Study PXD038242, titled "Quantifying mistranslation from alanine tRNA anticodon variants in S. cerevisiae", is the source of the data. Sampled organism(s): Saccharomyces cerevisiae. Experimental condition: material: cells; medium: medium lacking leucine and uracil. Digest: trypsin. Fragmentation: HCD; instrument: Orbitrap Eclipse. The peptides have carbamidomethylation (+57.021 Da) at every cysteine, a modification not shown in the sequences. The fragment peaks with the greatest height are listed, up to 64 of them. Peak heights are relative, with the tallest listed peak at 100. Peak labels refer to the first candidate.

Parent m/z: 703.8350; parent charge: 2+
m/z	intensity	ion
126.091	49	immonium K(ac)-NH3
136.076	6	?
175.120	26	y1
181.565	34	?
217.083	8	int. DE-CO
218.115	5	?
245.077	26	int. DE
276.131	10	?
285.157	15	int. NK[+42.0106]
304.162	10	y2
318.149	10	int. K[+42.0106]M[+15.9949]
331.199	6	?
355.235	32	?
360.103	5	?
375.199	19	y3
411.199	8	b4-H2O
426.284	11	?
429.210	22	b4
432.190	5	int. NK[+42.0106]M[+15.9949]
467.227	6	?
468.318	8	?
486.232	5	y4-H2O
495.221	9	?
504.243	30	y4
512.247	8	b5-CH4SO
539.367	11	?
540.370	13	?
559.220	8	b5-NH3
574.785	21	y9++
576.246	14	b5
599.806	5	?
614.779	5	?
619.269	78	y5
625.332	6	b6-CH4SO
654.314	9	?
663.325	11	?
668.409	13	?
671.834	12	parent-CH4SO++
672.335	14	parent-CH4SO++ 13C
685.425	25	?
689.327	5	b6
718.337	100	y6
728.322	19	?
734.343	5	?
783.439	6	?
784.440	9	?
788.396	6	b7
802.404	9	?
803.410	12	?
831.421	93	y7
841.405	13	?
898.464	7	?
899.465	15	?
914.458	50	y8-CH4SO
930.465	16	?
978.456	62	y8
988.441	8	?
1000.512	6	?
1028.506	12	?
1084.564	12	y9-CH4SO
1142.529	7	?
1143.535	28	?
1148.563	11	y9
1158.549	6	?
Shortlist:
1. GSNK[+42.0106]M[+15.9949]IVDEAER (secure)
Mods: acetylation on K4 and oxidation on M5 | Calculated monoisotopic mass: 1405.6507 Da | Precursor mass error: +3.3 ppm | Source protein: T-complex protein 1 subunit epsilon (CCT5, P40413) | Location: 410-421 | Neutral mass: 1405.655 Da | Stretches of unproven order: G1-N3